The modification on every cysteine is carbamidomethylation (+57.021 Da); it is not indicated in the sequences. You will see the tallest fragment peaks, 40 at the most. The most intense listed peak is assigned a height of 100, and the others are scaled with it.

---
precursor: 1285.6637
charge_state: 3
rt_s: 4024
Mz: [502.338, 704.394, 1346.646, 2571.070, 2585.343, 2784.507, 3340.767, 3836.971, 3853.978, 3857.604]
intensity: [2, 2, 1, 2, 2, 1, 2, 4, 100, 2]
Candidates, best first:
- TYSYSGLAQTVVDGKN(+0.98)TLVLDTEYAYIALSDKGVAK - very low
- TYSYSGLAQ(+0.98)TVVDGKNTLVLDTEYAYIALSDKGVAK - very low
- TYSYSGLAQTVVDGKNTLVLDTEYAYIALSDKGVAK picked at isotope +1 - very low
Neutral mass: 3853.969 Da
Annotation, taking the likeliest candidate: 3340.77 y32, 502.34 y5, 704.39 y7, 2585.34 y24

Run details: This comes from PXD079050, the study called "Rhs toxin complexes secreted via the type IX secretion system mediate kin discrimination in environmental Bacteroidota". Sample source (organism): Chryseobacterium nematophagum. Recorded for this sample: material: culture supernatant (secreted proteins); genotype: wild type; time: overnight culture; extract: TCA precipitation. Proteins were subjected to digestion with trypsin. The experiment used timsTOF HT as its mass spectrometer.